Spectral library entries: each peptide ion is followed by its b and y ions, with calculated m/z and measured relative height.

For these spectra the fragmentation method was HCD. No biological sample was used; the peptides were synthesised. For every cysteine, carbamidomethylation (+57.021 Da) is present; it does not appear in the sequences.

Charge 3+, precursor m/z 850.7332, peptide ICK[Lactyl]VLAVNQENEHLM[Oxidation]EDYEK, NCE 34
147.113	77	y1
276.155	40	y2
439.219	100	y3
540.737	8	y8^2+
554.246	45	y4
605.258	5	y9^2+
662.280	6	y10^2+
683.288	37	y5
726.801	6	y11^2+
790.830	13	y12^2+
804.396	6	b13^2+
830.324	71	y6
847.852	43	y13^2+
897.386	29	y14^2+
932.905	35	y15^2+
943.408	49	y7
989.447	36	y16^2+
1038.981	26	y17^2+
1080.467	45	y8
1139.039	6	y18^2+
1323.552	33	y10
1452.595	31	y11
1580.653	9	y12
1694.696	28	y13
1793.765	15	y14

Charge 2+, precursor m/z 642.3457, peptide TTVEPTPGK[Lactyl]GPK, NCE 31
147.113	20	y1
203.103	67	b2
244.166	73	y2
301.187	18	y3
302.171	40	b3
328.192	18	y6^2+
378.716	3	y7^2+
427.243	19	y8^2+
431.214	30	b4
492.256	3	b9^2+
501.303	12	y4
528.266	1	b5
541.298	4	y10^2+
569.293	2	b11^2+
629.314	1	b6
655.377	57	y6
756.425	5	y7
853.478	100	y8
982.520	12	y9
1081.589	3	y10

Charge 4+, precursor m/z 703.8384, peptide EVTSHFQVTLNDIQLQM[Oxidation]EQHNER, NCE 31
175.119	100	y1
229.118	53	b2
278.135	6	y4^2+
304.162	6	y2
330.166	8	b3
351.166	5	b6^2+
417.198	12	b4
418.204	18	y3
480.204	12	y7^2+
544.233	15	y8^2+
555.263	32	y4
600.775	32	y9^2+
628.967	12	y15^3+
664.804	35	y10^2+
683.322	57	y5
704.676	31	y17^3+
721.346	11	y11^2+
778.860	26	y12^2+
812.365	17	y6
835.881	26	y13^2+
927.473	6	b16^2+
928.452	10	b8
942.947	3	y15^2+
959.400	17	y7
1029.500	10	b9
1087.458	6	y8
1319.614	3	b22^2+
1371.654	6	b12

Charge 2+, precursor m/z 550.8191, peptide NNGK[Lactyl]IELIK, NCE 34
147.113	100	y1
229.093	36	b2
260.197	93	y2
286.115	15	b3
300.161	3	b5^2+
373.281	34	y3
408.265	3	y6^2+
486.231	8	b4
502.324	61	y4
599.315	3	b5
615.408	90	y5
728.357	4	b6
815.524	22	y6
841.441	3	b7
872.545	84	y7
986.588	7	y8

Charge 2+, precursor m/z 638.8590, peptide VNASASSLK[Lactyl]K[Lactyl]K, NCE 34
147.113	24	y1
214.119	100	b2
285.156	35	b3
347.229	59	y2
372.188	6	b4
547.345	40	y3
660.429	21	y4
747.461	42	y5
834.493	98	y6
905.530	84	y7
992.562	98	y8
1063.599	90	y9
1177.642	20	y10